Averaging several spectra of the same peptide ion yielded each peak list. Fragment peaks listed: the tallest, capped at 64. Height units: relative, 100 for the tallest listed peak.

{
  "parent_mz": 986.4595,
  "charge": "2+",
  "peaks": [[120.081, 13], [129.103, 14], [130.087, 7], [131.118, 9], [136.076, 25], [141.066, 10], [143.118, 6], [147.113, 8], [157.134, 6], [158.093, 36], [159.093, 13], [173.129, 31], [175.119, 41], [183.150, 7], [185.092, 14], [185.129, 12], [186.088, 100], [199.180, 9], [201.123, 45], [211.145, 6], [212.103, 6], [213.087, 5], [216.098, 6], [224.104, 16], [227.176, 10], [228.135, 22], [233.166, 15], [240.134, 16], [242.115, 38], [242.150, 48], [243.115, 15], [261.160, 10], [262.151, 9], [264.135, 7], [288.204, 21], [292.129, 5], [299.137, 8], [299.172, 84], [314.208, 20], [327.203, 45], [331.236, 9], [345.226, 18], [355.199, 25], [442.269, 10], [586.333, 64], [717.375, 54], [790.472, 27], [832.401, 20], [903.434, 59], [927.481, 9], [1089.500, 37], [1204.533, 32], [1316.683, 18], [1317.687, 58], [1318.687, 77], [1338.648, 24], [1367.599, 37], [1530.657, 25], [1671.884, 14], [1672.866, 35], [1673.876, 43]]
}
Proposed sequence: SLLQYYDGEADMPGGLSR
ID confidence: 99%
Theoretical neutral mass: 1970.9044 Da
Matched intensity: 38%
From protein: Fe(3+) dicitrate transport protein FecA (fecA, P13036)
Taxon: Escherichia coli
Order taken from the database: S1-L2, G8-E9, P13-L16
Interpreted peaks: {"Imm-Y": 136.08, "y1-NH3+": 158.09, "a2+": 173.13, "y1+": 175.12, "b2+": 201.12, "int(PGG)": 212.10, "int(GGL)": 228.14, "y2+": 262.15, "b3+": 314.21, "b4+": 442.27, "y6+": 586.33, "y7+": 717.38, "y8+": 832.40, "y9+": 903.43, "y11+": 1089.50, "y12+": 1204.53, "y13+": 1367.60, "y14+": 1530.66}

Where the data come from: The sample comes from Escherichia coli. Fragmented using HCD.